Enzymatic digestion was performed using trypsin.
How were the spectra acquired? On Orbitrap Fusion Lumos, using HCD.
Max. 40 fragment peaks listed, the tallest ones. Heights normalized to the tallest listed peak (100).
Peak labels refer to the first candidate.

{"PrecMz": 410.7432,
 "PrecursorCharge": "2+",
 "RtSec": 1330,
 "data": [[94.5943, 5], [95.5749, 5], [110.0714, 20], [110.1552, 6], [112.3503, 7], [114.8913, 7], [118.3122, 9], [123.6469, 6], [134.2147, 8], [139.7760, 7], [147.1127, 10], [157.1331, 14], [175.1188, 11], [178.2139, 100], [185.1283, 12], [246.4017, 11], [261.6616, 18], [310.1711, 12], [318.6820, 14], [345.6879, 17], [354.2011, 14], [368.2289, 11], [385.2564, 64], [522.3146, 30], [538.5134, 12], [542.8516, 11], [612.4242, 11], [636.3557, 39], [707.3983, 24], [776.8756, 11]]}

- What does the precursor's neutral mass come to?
  Result 819.472 Da; calc: (m/z − 1.00728) × 2.

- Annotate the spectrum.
  - y1 +R, 175.1188
- y3 +PI, 385.2564
- y4 +H, 522.3146
- y4 2+, 261.6616
- y5 +N, 636.3557
- y5 2+, 318.6820
- y6 +A, 707.3983
- y6 2+, 354.2011
- b2 +LA, 185.1283
- y3-NH3, 368.2289
- y5-NH3 2+, 310.1711
- y6-NH3 2+, 345.6879
- a2, 157.1331
- Imm-H, 110.0714

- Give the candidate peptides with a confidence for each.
  #1 LANHPIR	very high, 99%

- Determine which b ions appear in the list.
  b2.

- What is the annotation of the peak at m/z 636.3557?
  m/z 636.3557 = y5; the last 5 residues (NHPIR), charge 1+.